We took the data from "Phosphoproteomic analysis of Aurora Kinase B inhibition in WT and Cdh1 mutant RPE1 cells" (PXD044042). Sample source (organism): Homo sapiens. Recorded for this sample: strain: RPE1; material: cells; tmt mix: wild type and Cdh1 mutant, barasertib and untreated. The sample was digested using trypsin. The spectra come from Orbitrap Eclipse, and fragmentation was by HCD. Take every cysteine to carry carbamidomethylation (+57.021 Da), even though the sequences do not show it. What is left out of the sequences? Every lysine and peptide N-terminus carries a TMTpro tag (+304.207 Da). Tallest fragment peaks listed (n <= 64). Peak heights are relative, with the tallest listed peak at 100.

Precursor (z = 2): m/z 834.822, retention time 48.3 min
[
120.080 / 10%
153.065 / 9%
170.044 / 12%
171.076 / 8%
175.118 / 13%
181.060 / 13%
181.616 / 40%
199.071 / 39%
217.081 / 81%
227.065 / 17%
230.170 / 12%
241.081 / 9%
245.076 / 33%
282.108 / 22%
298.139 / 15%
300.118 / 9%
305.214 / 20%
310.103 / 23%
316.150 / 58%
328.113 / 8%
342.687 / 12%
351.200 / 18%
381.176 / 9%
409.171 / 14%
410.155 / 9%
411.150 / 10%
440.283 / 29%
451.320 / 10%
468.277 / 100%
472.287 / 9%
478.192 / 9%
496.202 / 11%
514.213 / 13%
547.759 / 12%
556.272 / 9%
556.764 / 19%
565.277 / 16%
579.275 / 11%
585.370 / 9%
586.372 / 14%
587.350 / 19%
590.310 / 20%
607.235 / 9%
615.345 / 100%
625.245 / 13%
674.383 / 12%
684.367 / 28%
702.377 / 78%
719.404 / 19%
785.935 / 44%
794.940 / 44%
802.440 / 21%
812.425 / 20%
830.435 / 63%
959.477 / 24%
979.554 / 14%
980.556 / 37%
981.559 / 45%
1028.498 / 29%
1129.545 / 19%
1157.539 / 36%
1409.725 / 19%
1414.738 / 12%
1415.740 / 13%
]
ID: YFSQES[Phospho]EVS[Phospho]E - high
Modified residues: phosphorylation on S6 and phosphorylation on S9 | Elemental formula: C60[13C]7H100N12[15N]2O31P2 | Theoretical neutral mass: 1667.6330 Da | Cleavages seen: 5 of 9 | From protein: Keratin, type II cytoskeletal 80 (KRT80, Q6KB66) | Species: Homo sapiens
Peaks accounted for: {"b1": 468.28, "b2": 615.35, "y2-H3PO4": 217.08, "b3": 702.38, "b4": 830.44, "y3-H3PO4": 316.15, "b7-H3PO4": 1157.54, "a1": 440.28, "b6-H3PO4": 1028.50, "b3-H2O": 684.37, "b5": 959.48, "a4": 802.44, "intact tag": 305.21, "b4-H2O": 812.43, "a2": 587.35, "a3": 674.38, "imm(F)": 120.08}